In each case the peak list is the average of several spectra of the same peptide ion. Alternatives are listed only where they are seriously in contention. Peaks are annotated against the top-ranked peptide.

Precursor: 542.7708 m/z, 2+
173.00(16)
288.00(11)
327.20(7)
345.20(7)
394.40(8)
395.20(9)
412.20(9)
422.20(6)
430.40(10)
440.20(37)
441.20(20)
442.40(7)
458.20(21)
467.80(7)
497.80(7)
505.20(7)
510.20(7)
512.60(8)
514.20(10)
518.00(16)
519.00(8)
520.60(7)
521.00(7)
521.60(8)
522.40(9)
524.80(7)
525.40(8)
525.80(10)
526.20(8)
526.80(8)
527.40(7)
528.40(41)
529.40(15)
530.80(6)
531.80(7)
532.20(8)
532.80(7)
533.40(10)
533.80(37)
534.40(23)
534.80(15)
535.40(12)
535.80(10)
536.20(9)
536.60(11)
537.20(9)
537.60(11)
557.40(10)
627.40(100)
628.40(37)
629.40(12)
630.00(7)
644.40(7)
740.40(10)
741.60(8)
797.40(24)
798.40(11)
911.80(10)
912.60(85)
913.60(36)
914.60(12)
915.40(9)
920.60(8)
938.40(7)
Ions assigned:
- y5, 627.40
- y8, 912.60
- y4, 528.40
- b5-H2O, 440.20
- y5 M+1, 628.40
- precursor-H2O++, 533.80
- y8 M+1, 913.60
- y7, 797.40
- b5, 458.20
- b2, 173.00
- y4 M+1, 529.40
- y7 M+1, 798.40
- b3, 288.00
- b6, 557.40
- y6, 740.40
- b9-H2O, 920.60
- y4-H2O, 510.20
- b7, 644.40
- b4-H2O, 327.20
- b9, 938.40
- b4, 345.20
Proposed sequence: TADGIVSYMK (0.99)
Chemical formula: C47H77N11O16S; Share of listed intensity explained: 57%; Order not fixed by the main ion series: T1-A2, Y8-M9

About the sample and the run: The sample was prepared from Danio rerio. Precursors were fragmented using CID. The fragment scans are low resolution (about ±0.5 m/z).